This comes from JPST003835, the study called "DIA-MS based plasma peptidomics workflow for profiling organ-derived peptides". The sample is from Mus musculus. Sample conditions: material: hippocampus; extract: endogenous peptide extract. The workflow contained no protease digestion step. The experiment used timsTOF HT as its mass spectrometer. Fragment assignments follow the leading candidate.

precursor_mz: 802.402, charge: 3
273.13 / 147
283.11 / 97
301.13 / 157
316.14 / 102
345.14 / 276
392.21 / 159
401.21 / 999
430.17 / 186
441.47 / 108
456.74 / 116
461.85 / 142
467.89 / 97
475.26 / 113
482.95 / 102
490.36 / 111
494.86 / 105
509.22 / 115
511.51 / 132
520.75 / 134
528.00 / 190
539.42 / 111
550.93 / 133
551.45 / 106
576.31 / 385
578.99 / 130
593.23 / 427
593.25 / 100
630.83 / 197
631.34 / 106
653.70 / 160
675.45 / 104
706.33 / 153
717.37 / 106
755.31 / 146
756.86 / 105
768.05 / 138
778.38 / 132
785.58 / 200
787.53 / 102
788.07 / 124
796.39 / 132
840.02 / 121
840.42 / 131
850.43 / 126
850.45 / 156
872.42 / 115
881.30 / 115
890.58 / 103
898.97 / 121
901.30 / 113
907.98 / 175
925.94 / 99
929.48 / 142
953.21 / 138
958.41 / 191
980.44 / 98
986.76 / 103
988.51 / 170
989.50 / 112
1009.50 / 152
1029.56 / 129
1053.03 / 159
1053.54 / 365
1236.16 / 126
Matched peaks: y5 (475.26), y6 +T (576.31), y8++ +PQ (401.21), y9 +Q (929.48), y16++ (850.43), y18++ +YL (988.51), y19++ +E (1053.03), b2 +NW (301.13), b3 +E (430.17), b4 +Y (593.23), b5 +L (706.33), b10++ (630.83), y8-H2O++ (392.21), y9-NH3++ (456.74), a2 (273.13), prec-H2O+++ (796.39), internal QSE (345.14), y19++ 13C (1053.54)
Suggested sequence: NWEYLGKQLQSEQPQTAAARS 0.90
Modified residues: none
Molecular formula: C104H161N31O35
Explained intensity: 43%
Cleavages seen: 9 of 20
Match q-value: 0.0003
Source protein: V-type proton ATPase subunit H (Atp6v1h, Q8BVE3)
Taxon: Mus musculus
Neutral mass: 2404.184 Da
Residues the ladder does not order: N1-W2, G6-Q10, S11-E12, P14-Q15, A17-S21